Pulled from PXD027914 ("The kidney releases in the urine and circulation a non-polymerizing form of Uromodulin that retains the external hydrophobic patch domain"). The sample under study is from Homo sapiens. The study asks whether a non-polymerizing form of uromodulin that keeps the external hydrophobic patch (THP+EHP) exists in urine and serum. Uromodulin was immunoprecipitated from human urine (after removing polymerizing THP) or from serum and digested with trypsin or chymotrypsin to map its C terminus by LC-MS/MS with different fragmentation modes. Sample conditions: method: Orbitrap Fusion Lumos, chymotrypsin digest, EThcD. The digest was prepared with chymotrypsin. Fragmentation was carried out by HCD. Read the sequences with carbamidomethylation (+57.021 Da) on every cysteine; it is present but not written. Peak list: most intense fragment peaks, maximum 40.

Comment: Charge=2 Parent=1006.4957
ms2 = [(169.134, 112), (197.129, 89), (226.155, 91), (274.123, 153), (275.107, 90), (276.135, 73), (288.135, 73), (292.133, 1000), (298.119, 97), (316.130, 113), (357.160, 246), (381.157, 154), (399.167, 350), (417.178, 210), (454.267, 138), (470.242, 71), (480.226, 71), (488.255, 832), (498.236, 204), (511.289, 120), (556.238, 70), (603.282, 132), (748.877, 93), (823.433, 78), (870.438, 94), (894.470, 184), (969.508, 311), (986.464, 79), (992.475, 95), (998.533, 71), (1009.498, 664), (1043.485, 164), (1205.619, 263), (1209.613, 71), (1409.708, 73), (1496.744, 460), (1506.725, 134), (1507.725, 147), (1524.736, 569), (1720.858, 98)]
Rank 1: EWTVPKEVGPTNADPVCL
Certainty: 99%
PTMs: only the fixed ones; Cleavages seen: 9 of 17; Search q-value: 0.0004; Protein: Ceruloplasmin (CP, P00450); Organism: Homo sapiens; Order not shown by the fragments: E1-W2, P5-E7, P10-A13, P15-V16, C17-L18
Peak identities: 292.133 is y2; 488.255 is y4; 603.282 is y5; 986.464 is y9; 1043.485 is y10; 1496.744 is y14; 748.877 is y14++; 316.130 is b2; 417.178 is b3; 870.438 is b7; 969.508 is b8; 1409.708 is b13; 1524.736 is b14; 1720.858 is b16; 274.123 is y2-H2O; 470.242 is y4-H2O; 298.119 is b2-H2O; 399.167 is b3-H2O; 498.236 is b4-H2O; 1009.498 is b9-NH3; 1506.725 is b14-H2O; 288.135 is a2; 169.134 is internal VP-CO; 197.129 is internal VP; 226.155 is internal PK; 357.160 is internal PVC; 454.267 is internal VPKE; 511.289 is internal PKEVG; 1507.725 is b14-H2O iso1